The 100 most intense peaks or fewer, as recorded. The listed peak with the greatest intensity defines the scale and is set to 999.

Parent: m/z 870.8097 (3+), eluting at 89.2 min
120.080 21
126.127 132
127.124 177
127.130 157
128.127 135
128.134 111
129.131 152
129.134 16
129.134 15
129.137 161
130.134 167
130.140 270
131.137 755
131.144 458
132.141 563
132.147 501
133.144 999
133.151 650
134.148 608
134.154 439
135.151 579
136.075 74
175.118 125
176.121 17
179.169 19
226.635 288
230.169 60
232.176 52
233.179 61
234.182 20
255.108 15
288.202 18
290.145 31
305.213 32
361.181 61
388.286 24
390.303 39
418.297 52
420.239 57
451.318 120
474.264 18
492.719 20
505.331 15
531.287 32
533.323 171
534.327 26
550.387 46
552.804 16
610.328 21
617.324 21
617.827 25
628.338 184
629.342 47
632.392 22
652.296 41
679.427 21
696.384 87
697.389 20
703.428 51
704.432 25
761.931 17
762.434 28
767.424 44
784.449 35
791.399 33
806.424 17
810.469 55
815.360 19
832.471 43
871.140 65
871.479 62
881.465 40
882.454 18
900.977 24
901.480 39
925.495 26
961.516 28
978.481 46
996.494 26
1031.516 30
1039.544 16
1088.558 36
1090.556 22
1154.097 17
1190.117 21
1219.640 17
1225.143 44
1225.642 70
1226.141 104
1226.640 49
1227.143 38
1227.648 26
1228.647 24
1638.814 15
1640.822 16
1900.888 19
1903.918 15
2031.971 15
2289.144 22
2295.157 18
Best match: (tmtpro)-IDVAEEEK(tmtpro)YDMEVK(tmtpro) (0.99)
Modifications: a TMTpro tag on the N-terminus, a TMTpro tag on K8 and a TMTpro tag on K14
Explained intensity: 78%
Bonds covered: 13 of 13
Source protein: Troponin I, fast skeletal muscle (Tnni2, P13412)
Location: 72-85
Observed mass: 2609.407 Da
Fragment ions: y1 = 451.32, y2 = 550.39, y3 = 679.43, y4 = 810.47, y5 = 925.50, y6 = 1088.56, y12^2+ = 1039.54, b1 = 418.30, b2 = 533.32, b3 = 632.39, b4 = 703.43, b5 = 832.47, b6 = 961.52, b7 = 1090.56, b8^2+ = 761.93, b10^2+ = 900.98, y9-NH3^2+ = 881.47, a1 = 390.30, a2 = 505.33, imm(Y) = 136.08, cleaved tag = 305.21, reporter ion = 126.13, reporter ion = 127.12, reporter ion = 127.13, reporter ion = 128.13, reporter ion = 128.13, reporter ion = 129.13, reporter ion = 129.13, reporter ion = 129.13, reporter ion = 129.14, reporter ion = 130.13, reporter ion = 130.14, reporter ion = 131.14, reporter ion = 131.14, reporter ion = 132.14, reporter ion = 132.15, reporter ion = 133.14, reporter ion = 133.15, reporter ion = 134.15, reporter ion = 134.15, reporter ion = 135.15, b2 isotope = 534.33, b4 isotope = 704.43, b8^2+ isotope = 762.43, b10^2+ isotope = 901.48

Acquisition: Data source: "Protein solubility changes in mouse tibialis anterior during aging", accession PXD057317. The sample was prepared from Mus musculus. Sample conditions: material: tibialis anterior muscle; fraction: 54. Proteins were digested with trypsin. Precursors were fragmented using HCD; instrument: Orbitrap Exploris 480.